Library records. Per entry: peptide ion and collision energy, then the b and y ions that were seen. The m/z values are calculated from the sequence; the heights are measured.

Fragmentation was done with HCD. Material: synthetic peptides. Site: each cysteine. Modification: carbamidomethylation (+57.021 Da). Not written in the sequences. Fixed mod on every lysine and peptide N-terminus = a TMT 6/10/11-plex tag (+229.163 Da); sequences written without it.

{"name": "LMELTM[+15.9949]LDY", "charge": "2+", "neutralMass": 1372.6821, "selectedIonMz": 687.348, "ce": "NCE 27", "peak_mz": [182.081, 297.108, 343.254, 410.192, 557.228, 603.337, 658.275, 716.421, 817.469, 964.505, 1077.589, 1192.615], "ab": [140, 280, 20, 70, 30, 260, 30, 599, 659, 999, 420, 270], "ann": ["y1", "y2", "b1", "y3", "y4", "b3", "y5", "b4", "b5", "b6", "b7", "b8"]}

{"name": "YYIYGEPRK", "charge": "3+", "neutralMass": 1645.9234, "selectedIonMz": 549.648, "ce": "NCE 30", "peak_mz": [315.218, 376.276, 393.234, 489.782, 546.324, 556.297, 627.856, 669.381, 832.444, 889.466, 978.557, 1018.508], "ab": [999, 90, 40, 10, 20, 60, 70, 120, 40, 80, 10, 340], "ann": ["y3²⁺", "y1", "b1", "y6²⁺", "y7²⁺", "b2", "y8²⁺", "b3", "b4", "b5", "y6", "b6"]}

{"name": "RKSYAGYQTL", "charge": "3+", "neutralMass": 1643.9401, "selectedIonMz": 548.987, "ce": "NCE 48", "peak_mz": [132.102, 193.639, 233.150, 372.268, 386.271, 415.784, 497.316, 532.834, 561.345, 642.877, 706.906, 1121.683, 1284.746], "ab": [719, 20, 380, 40, 230, 110, 320, 460, 999, 200, 50, 90, 10], "ann": ["y1", "b1²⁺", "y2", "b2²⁺", "b1", "b3²⁺", "b4²⁺", "b5²⁺", "b6²⁺", "b7²⁺", "b8²⁺", "b6", "b7"]}